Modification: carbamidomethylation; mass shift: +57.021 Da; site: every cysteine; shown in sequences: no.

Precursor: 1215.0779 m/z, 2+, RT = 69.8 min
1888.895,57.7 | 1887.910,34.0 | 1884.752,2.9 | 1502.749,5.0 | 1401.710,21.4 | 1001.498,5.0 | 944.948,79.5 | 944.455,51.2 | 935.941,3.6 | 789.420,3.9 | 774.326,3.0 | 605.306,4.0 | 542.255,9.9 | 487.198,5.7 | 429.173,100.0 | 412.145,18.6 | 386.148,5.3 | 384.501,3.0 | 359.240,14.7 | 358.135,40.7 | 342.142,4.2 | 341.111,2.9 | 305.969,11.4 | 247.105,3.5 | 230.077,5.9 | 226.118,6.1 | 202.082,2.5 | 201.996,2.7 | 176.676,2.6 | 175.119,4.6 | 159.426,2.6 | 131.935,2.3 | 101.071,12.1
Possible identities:
1. DNQAIPQCTPEKEEAIMDALR [99%]
Modifications: only the fixed ones; Elemental formula: C100H165N29O37S2; Intensity explained: 66%; Bonds covered: 10 of 20; Stretches of unproven order: D1-N2, P6-C8, P10-E14, A15-I16, M17-D18, A19-L20
Ions assigned: [(175.119, "y1"), (359.240, "y3"), (605.306, "y5"), (789.420, "y7"), (1401.710, "y12"), (1502.749, "y13"), (1887.910, "y16"), (944.455, "y16^2"), (230.077, "b2"), (358.135, "b3"), (429.173, "b4"), (542.255, "b5"), (935.941, "y16-NH3^2"), (341.111, "b3-NH3"), (412.145, "b4-NH3"), (202.082, "a2"), (226.118, "int. PQ"), (386.148, "int. PQC"), (487.198, "int. PQCT"), (101.071, "Q immonium")]

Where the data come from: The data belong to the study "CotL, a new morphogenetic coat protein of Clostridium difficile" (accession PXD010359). This sample is of Clostridioides difficile 630 origin. Experimental condition: strain: 630; material: spores; extract: total spore proteins, urea 8 M. Digest: trypsin. MS/MS on Q Exactive HF, fragmentation by HCD.